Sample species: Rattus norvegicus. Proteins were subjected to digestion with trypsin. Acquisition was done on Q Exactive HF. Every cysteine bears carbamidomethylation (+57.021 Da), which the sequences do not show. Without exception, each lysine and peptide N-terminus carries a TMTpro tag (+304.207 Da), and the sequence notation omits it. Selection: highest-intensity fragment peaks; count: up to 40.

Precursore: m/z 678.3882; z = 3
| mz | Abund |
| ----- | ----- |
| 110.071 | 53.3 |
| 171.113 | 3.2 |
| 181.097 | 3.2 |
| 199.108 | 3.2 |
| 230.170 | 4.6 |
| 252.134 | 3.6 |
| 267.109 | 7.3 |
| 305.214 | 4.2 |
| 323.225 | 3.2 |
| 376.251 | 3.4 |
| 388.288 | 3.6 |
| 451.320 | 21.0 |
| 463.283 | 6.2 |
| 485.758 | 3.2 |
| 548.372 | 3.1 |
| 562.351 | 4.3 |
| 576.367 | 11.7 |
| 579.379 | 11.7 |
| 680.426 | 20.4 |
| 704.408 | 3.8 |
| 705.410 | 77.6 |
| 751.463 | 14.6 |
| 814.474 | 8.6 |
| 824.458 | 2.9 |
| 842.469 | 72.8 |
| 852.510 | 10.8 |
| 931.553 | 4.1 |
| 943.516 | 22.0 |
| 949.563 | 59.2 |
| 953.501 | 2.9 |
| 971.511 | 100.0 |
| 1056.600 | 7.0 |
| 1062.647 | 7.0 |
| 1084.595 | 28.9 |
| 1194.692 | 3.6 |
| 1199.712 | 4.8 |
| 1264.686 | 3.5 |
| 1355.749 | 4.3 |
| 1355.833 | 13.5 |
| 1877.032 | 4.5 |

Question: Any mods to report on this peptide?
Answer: The answer is no.

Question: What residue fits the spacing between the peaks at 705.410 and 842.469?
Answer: The gap comes to 137.059. The residue that fits is histidine (H), residue mass 137.059.

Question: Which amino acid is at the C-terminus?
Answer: K, that is, lysine.

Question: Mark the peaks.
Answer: [(451.320, "y_1"), (579.379, "y_2"), (680.426, "y_3"), (751.463, "y_4"), (852.510, "y_5"), (949.563, "y_6"), (1062.647, "y_7"), (376.251, "b_1"), (463.283, "b_2"), (576.367, "b_3"), (705.410, "b_4"), (842.469, "b_5"), (971.511, "b_6"), (1084.595, "b_7"), (562.351, "y_2-NH3"), (931.553, "y_6-H2O"), (824.458, "b_5-H2O"), (953.501, "b_6-H2O"), (1264.686, "b_9-H2O"), (548.372, "a_3"), (814.474, "a_5"), (943.516, "a_6"), (1056.600, "a_7"), (171.113, "internal PT-CO"), (181.097, "internal PT-H2O"), (199.108, "internal PT"), (267.109, "internal EH"), (110.071, "imm(H)"), (305.214, "intact tag")]

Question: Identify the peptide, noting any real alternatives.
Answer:
1) ASIEHELPTATQK: 99%